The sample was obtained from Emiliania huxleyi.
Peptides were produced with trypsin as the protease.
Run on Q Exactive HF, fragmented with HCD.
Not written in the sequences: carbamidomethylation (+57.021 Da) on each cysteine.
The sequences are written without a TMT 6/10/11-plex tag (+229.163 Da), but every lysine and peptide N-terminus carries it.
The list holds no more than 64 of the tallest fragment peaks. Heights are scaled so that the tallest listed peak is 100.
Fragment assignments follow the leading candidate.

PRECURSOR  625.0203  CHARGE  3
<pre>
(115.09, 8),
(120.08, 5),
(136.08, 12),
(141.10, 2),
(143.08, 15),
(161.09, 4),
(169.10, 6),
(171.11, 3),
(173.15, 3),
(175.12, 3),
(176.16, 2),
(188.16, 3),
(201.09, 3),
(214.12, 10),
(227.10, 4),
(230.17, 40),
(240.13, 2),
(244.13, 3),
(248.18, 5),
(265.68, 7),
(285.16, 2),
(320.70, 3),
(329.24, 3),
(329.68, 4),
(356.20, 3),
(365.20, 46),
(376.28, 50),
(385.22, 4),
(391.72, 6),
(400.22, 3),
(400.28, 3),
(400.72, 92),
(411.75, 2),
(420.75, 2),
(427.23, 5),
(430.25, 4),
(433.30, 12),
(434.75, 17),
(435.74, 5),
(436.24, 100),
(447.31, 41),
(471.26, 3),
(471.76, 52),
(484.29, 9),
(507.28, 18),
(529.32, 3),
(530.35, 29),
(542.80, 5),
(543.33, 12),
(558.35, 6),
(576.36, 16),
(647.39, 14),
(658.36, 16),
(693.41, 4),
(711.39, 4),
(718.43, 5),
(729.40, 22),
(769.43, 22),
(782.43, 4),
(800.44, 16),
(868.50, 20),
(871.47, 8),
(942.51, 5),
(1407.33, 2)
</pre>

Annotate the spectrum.
376.28 → y1 +K
447.31 → y2 +A
576.36 → y3 +E
647.39 → y4 +A
718.43 → y5 +A
329.24 → b1 +V
400.28 → b2 +A
529.32 → b3 +E
658.36 → b4 +E
729.40 → b5 +A
800.44 → b6 +A
871.47 → b7 +A
942.51 → b8 +A
558.35 → y3-H2O
711.39 → b5-H2O
782.43 → b6-H2O
214.12 → int AAA
285.16 → int AAAA
230.17 → intact tag

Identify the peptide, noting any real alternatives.
VAEEAAAAAAAAAEAK
P(correct): 99%

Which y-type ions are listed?
y1, y2, y3, y4 and y5.

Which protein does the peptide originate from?
50S ribosomal protein L9, chloroplastic (EHUX00137_LOCUS48276, A0A7S3U2Z3), residues 112 to 127 (other genes whose proteins hold it: 1).

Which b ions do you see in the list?
b1, b2, b3, b4, b5, b6, b7 and b8.

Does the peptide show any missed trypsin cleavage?
No site was missed.